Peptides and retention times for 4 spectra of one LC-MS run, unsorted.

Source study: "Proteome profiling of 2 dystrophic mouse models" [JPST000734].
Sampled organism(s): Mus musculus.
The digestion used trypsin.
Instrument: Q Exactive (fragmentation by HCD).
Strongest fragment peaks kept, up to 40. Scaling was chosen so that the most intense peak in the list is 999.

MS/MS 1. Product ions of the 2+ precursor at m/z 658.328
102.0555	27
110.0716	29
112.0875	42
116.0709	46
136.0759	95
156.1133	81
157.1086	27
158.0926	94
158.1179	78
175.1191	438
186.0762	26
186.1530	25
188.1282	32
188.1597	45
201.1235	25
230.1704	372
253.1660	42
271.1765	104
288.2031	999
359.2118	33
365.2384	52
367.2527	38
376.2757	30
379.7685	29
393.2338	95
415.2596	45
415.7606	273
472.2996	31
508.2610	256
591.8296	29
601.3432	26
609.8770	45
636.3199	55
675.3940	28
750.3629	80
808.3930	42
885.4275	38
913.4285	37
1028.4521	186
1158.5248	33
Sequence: (tmt)-YDQNYDIR
Reliability: confident, 99%
Other contenders: n/a
Ion assignments: 175.12 y1 | 288.20 y2 | 808.39 y6 | 393.23 b1 | 508.26 b2 | 636.32 b3 | 750.36 b4 | 913.43 b5 | 1028.45 b6 | 157.11 y1-H2O | 158.09 y1-NH3 | 271.18 y2-NH3 | 365.24 a1 | 885.43 a5 | 112.09 imm. R-NH3 | 136.08 imm. Y | 230.17 cleaved tag
Retention time: 29.4 min

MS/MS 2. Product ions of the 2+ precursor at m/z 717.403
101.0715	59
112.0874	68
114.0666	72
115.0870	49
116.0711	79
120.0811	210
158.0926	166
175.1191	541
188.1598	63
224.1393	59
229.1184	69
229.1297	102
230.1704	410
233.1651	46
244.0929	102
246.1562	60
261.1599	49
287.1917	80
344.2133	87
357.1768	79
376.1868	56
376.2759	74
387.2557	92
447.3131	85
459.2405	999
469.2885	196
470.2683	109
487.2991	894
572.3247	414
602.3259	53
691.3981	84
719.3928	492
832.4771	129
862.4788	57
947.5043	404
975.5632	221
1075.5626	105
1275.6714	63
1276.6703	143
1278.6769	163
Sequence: (tmt)-GGDIFLDQLAR
Reliability: confident, 99%
Other contenders: n/a
Ion assignments: 175.12 y1 | 246.16 y2 | 487.30 y4 | 602.33 y5 | 862.48 y7 | 975.56 y8 | 287.19 b1 | 344.21 b2 | 459.24 b3 | 572.32 b4 | 719.39 b5 | 832.48 b6 | 947.50 b7 | 1075.56 b8 | 158.09 y1-NH3 | 229.13 y2-NH3 | 469.29 y4-H2O | 470.27 y4-NH3 | 691.40 a5 | 229.12 internal-DI | 233.17 internal-IF-CO | 244.09 internal-DQ | 261.16 internal-IF | 357.18 internal-LDQ | 376.19 internal-DIF | 101.07 imm. Q | 112.09 imm. R-NH3 | 120.08 imm. F | 230.17 cleaved tag
Retention time: 52.0 min

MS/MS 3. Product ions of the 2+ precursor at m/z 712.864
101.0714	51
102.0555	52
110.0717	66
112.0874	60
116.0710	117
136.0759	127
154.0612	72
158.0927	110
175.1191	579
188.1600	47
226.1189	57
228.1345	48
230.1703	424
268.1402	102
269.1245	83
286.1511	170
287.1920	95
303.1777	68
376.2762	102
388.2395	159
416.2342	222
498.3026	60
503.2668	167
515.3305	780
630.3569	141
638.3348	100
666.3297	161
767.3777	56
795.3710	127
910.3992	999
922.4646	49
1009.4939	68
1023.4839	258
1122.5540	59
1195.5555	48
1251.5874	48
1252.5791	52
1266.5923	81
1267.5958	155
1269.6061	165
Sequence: (tmt)-GESYEDLVQR
Reliability: confident, 99%
Other contenders: n/a
Ion assignments: 175.12 y1 | 303.18 y2 | 515.33 y4 | 630.36 y5 | 922.46 y7 | 1009.49 y8 | 287.19 b1 | 416.23 b2 | 503.27 b3 | 666.33 b4 | 795.37 b5 | 910.40 b6 | 1023.48 b7 | 1122.55 b8 | 158.09 y1-NH3 | 286.15 y2-NH3 | 498.30 y4-NH3 | 388.24 a2 | 638.33 a4 | 767.38 a5 | 228.13 internal-VQ | 101.07 imm. Q | 102.06 imm. E | 112.09 imm. R-NH3 | 136.08 imm. Y | 230.17 cleaved tag
Retention time: 35.6 min

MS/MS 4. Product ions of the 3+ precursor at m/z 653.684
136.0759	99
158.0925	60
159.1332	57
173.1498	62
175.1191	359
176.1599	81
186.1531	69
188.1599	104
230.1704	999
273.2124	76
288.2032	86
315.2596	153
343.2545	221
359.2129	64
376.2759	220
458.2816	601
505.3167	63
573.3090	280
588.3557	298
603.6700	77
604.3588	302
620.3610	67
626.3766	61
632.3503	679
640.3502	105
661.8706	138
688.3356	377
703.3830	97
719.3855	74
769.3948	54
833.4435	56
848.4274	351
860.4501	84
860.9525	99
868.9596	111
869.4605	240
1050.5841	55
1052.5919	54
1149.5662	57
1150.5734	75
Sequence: (tmt)-LDDDFK(tmt)DM(ox)EK(tmt)
Reliability: confident, 99%
Other contenders: n/a
Ion assignments: 376.28 y1 | 505.32 y2 | 343.25 b1 | 458.28 b2 | 573.31 b3 | 688.34 b4 | 588.36 y3-CH4SO | 703.38 y4-CH4SO | 315.26 a1 | 632.35 p-CH4SO+++ | 620.36 internal-DFK(tmt) | 230.17 cleaved tag
Retention time: 37.4 min